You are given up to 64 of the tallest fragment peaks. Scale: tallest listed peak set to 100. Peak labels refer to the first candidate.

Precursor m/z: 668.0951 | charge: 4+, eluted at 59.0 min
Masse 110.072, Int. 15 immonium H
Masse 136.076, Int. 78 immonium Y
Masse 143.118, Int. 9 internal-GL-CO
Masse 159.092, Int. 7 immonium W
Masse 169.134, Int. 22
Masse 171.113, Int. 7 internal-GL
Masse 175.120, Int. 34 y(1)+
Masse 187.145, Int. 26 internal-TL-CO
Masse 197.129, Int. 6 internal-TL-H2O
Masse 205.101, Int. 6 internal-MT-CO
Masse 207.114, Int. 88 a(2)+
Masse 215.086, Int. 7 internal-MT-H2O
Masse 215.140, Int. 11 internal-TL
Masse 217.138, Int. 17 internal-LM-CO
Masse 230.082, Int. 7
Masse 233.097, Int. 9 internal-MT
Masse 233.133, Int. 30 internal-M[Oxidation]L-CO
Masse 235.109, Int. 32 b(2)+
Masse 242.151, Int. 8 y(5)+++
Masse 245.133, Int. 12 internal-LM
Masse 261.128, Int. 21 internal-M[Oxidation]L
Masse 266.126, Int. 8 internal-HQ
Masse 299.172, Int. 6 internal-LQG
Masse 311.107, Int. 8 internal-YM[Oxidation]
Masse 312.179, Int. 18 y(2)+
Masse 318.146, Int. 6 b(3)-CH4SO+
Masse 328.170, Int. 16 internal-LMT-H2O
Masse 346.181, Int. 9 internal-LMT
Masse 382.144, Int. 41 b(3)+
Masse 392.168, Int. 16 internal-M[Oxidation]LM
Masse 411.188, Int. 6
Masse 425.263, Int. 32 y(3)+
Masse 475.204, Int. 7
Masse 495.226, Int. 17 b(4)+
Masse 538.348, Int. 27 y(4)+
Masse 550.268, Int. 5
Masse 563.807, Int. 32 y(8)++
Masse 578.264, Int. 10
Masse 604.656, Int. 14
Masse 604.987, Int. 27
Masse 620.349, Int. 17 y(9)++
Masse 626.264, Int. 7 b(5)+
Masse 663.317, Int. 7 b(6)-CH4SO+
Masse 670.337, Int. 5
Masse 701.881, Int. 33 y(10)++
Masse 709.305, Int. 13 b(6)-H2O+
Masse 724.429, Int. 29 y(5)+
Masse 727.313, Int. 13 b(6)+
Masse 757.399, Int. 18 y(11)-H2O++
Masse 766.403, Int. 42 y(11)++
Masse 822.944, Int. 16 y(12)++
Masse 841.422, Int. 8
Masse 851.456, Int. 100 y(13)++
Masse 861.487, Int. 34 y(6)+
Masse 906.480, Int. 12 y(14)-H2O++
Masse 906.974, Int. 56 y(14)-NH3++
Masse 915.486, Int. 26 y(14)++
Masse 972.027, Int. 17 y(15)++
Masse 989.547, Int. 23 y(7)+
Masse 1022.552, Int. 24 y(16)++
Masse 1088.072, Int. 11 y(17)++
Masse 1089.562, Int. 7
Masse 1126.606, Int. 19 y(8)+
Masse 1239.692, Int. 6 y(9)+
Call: AYM[Oxidation]LMTLQGLEYLHQHWILHR
Est. probability: 99%
Lower-ranked matches: none close
Chemical formula: C123H185N33O30S2
Explained intensity: 91%
Cleavages seen: 19 of 20
From protein: Cyclin-dependent kinase 7 (CDK7, P50613)
Location: 116-136
Taxon: Homo sapiens
Residues whose order the peaks leave open: A1-Y2

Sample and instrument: Organism: Homo sapiens. Enzyme: trypsin. Fragmentation by HCD.